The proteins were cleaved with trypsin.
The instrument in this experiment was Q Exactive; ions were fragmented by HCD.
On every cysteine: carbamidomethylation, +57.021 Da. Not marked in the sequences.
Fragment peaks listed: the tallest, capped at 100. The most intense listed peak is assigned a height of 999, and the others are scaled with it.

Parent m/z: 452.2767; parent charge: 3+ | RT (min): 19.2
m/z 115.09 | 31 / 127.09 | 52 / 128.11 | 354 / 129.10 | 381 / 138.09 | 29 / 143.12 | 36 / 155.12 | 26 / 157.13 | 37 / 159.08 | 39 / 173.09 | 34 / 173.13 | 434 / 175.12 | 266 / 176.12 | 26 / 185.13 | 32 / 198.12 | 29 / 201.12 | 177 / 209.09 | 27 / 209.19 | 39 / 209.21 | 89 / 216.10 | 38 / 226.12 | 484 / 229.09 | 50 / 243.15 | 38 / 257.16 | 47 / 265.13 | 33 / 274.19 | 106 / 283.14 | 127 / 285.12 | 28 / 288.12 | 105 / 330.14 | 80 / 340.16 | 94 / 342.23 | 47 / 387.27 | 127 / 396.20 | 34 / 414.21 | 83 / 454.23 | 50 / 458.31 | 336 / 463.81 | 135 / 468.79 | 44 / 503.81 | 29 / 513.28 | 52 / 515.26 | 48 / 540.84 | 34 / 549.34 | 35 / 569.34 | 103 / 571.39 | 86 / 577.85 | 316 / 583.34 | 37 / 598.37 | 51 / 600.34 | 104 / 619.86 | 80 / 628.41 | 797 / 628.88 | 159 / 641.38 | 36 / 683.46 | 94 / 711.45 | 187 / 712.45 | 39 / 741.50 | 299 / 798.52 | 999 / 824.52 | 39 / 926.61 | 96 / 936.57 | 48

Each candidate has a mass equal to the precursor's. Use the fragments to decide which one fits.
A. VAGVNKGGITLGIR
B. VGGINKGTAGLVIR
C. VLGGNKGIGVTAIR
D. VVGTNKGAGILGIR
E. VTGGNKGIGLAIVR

Option E: VTGGNKGIGLAIVR. How many b and y ions match? 3 for A, 4 for B, 2 for C, 4 for D and 13 for E.

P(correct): 99%
Marked peaks: 175.12 = y1 | 274.19 = y2 | 387.27 = y3 | 458.31 = y4 | 571.39 = y5 | 628.41 = y6 | 741.50 = y7 | 798.52 = y8 | 926.61 = y9 | 463.81 = y9++ | 549.34 = y11++ | 577.85 = y12++ | 201.12 = b2 | 257.16 = y2-NH3 | 540.84 = y11-NH3++ | 569.34 = y12-NH3++ | 619.86 = y13-NH3++ | 173.13 = a2 | 157.13 = internal LA-CO | 159.08 = internal TG | 185.13 = internal LA | 216.10 = internal TGG | 229.09 = internal GGN | 243.15 = internal NK | 330.14 = internal TGGN | 176.12 = y1 13C